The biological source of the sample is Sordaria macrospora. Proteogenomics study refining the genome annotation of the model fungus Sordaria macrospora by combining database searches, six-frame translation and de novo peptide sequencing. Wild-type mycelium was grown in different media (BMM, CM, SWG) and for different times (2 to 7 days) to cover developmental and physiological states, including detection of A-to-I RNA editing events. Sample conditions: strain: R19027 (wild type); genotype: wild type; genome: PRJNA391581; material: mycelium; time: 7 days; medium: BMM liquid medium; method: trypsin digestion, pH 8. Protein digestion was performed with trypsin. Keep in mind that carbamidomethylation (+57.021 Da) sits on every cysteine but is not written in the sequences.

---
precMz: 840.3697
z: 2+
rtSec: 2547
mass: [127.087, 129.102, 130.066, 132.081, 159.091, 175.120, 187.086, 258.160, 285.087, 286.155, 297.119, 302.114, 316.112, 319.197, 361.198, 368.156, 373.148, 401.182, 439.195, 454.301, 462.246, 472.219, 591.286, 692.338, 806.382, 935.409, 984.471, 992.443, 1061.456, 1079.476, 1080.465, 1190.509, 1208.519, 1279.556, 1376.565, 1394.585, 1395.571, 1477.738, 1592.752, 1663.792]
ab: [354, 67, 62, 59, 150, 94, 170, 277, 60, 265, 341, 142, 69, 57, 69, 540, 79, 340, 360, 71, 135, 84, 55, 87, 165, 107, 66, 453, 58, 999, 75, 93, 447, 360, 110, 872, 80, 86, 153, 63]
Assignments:
  175.120 y1 +R
  361.198 y2 +W
  462.246 y3 +T
  591.286 y4 +E
  692.338 y5 +T
  806.382 y6 +N
  992.443 y8 +GE
  1079.476 y9 +S
  1208.519 y10 +E
  1279.556 y11 +A
  1394.585 y12 +D
  286.155 b2 +VW
  401.182 b3 +D
  472.219 b4 +A
  1061.456 y9-H2O
  1190.509 y10-H2O
  1376.565 y12-H2O
  258.160 a2
  302.114 internal-WD
  316.112 internal-DAE
  373.148 internal-WDA
  159.091 immonium W
Interpretation: VWDAESGENTETWR (prob. 99%)
Chemical formula: C72H102N20O27
Theoretical neutral mass: 1678.7223 Da
Mass error: +1.5 ppm
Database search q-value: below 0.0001
Neutral mass: 1678.725 Da
Residues the ladder does not order: V1-W2, G7-E8